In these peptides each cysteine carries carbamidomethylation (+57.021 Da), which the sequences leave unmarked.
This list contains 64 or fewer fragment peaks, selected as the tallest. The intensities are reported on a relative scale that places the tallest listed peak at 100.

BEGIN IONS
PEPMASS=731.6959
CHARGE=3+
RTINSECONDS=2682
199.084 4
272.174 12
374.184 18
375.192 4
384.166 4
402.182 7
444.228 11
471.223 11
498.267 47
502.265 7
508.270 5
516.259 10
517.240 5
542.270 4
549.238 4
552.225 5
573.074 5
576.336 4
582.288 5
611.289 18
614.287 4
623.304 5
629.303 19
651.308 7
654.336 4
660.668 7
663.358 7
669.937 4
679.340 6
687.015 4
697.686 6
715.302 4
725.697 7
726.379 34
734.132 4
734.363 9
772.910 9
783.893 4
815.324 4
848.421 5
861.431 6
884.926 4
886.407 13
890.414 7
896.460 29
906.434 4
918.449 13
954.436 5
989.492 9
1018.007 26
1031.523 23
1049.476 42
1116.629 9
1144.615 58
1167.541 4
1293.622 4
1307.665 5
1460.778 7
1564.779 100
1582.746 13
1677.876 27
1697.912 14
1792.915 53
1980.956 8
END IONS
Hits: unknown

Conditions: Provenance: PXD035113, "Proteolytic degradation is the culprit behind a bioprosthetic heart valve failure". The sample was obtained from Homo sapiens. Protein digestion was performed with trypsin. MS/MS acquired on maXis.